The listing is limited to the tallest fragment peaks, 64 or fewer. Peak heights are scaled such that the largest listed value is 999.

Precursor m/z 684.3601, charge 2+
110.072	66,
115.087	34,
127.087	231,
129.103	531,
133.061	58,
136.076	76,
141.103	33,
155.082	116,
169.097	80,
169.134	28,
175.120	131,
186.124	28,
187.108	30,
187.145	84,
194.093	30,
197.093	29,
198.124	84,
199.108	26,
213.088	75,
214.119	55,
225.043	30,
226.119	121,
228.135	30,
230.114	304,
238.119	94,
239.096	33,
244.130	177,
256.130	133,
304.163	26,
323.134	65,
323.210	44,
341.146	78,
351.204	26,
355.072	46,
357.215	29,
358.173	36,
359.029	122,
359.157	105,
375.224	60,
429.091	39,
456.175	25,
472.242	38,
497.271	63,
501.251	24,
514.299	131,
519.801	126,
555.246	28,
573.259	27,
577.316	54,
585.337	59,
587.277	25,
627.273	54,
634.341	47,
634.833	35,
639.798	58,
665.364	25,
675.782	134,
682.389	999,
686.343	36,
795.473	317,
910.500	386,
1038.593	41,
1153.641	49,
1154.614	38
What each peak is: y1 175.120; y2 304.163; y4 514.299; y5 585.337; y6 682.389; y7 795.473; y8 910.500; y9 1038.593; y9^2+ 519.801; y10 1153.641; y10^2+ 577.316; y11^2+ 634.833; b5 573.259; b6 686.343; y4-NH3 497.271; y6-NH3 665.364; b2-H2O 197.093; b5-H2O 555.246; a2 187.108; internal PA-CO 141.103; internal PA 169.097; internal N(+0.98)K 244.130; internal KDL 357.215; internal N(+0.98)N(+0.98)K 359.157; internal N(+0.98)KDL 472.242
Peptide call: VN(+0.98)N(+0.98)KDLPAPIER 0.98
Chemical formula: C59H98N16O21
Error: -2.6 ppm
Share of listed intensity explained: 49%
Backbone bonds with an ion: 10 of 11
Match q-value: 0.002
Precursor neutral mass: 1366.706 Da
Residues whose order the peaks leave open: P9-I10

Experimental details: The proteins were cleaved with trypsin. Recorded with HCD fragmentation (instrument: Q Exactive HF).